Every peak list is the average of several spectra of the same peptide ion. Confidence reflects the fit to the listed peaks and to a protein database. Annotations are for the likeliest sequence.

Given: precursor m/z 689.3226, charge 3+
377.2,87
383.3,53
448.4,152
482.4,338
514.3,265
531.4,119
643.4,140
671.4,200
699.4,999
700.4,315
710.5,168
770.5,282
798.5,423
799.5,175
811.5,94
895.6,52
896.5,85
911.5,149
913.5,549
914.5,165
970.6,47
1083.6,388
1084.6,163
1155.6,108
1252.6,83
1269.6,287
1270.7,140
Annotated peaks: 482.4 (y4), 710.5 (y6), 911.5 (y8), 514.3 (b5), 699.4 (b7), 798.5 (b8), 913.5 (b9), 1155.6 (b12), 1269.6 (b13), 383.3 (b4-17), 895.6 (b9-18), 896.5 (b9-17), 448.4 (b9-18(2+)), 1252.6 (b13-17), 671.4 (a7), 770.5 (a8), 700.4 (b7+i), 799.5 (b8+i), 914.5 (b9+i), 1270.7 (b13+i)
Possible sequences:
- RGGENQGVDANGNSLDFSTK (very likely)
Monoisotopic mass: 2064.9461 Da
Share of listed intensity explained: 83%
Stretches of unproven order: R1-N5, Q6-G7, A10-G12, L15-D16, F17-K20

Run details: Taxon: Zea mays. Ion dissociation was performed by HCD. The fragment scans are low resolution (about ±0.5 m/z).